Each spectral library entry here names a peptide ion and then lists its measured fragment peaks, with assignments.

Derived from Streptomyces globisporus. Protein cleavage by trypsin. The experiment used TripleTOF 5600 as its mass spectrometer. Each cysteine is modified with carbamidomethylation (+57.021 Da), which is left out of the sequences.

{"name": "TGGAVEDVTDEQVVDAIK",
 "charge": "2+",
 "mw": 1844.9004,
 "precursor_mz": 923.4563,
 "msms": [[86.098,21,"immonium L/I"],[129.102,18,"y1-18"],[143.122,15],[171.118,19],[201.120,19],[216.099,100,"b3"],[229.118,16,"int(VE)"],[259.136,29],[259.150,28],[269.132,28],[287.121,21],[287.135,91,"b4"],[287.153,25],[331.226,23],[358.215,22],[386.201,30,"b5"],[386.210,20],[446.263,25,"y4"],[545.334,18,"y5"],[571.273,19],[901.480,18],[1016.501,24],[1016.527,29,"y9"],[1117.531,41],[1117.546,23],[1117.565,54,"y10"],[1117.585,32],[1117.598,23],[1216.618,16,"y11"],[1331.638,28],[1331.653,40,"y12"],[1331.695,21],[1442.749,17],[1460.634,18],[1460.668,62],[1460.692,50],[1460.717,66,"y13"],[1460.747,28],[1460.765,16],[1801.974,17]]}
How sure: high, 99%